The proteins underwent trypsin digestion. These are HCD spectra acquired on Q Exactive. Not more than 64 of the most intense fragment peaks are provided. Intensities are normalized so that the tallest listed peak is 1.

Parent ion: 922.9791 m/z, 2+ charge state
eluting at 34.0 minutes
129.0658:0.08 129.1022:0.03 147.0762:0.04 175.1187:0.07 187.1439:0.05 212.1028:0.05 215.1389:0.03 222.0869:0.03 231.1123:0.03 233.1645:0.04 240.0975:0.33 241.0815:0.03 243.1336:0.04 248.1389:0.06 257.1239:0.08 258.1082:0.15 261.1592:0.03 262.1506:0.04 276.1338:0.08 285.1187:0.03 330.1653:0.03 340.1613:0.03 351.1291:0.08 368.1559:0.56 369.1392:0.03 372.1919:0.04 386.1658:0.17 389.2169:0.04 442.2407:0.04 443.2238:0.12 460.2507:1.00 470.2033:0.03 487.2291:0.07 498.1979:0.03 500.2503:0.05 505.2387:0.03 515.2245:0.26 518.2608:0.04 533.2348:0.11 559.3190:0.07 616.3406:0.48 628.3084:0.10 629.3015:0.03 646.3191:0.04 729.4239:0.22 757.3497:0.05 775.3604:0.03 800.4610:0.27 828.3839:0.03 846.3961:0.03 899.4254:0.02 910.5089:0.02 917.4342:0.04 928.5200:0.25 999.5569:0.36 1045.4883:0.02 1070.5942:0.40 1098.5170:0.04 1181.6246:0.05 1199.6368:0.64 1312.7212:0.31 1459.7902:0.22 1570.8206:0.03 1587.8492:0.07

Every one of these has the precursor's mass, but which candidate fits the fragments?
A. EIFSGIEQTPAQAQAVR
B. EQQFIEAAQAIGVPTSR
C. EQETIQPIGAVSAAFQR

Final answer: B, EQQFIEAAQAIGVPTSR.

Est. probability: 0.99
Peak assignments: 175.1187 y1, 215.1389 IE-CO internal, 233.1645 FI-CO internal, 240.0975 b2-H2O, 241.0815 b2-NH3, 243.1336 IE internal, 248.1389 QF-CO internal, 257.1239 QQ internal, 258.1082 b2, 261.1592 FI internal, 262.1506 y2, 276.1338 QF internal, 368.1559 b3-H2O, 369.1392 b3-NH3, 386.1658 b3, 389.2169 QFI internal, 442.2407 y4-H2O, 443.2238 y4-NH3, 460.2507 y4, 505.2387 a4, 515.2245 b4-H2O, 518.2608 QFIE internal, 533.2348 b4, 559.3190 y5, 616.3406 y6, 628.3084 b5-H2O, 646.3191 b5, 729.4239 y7, 757.3497 b6-H2O, 775.3604 b6, 800.4610 y8, 828.3839 b7-H2O, 846.3961 b7, 899.4254 b8-H2O, 910.5089 y9-H2O, 917.4342 b8, 928.5200 y9, 999.5569 y10, 1045.4883 b9, 1070.5942 y11, 1098.5170 b10-H2O, 1181.6246 y12-H2O, 1199.6368 y12, 1312.7212 y13, 1459.7902 y14, 1570.8206 y15-NH3, 1587.8492 y15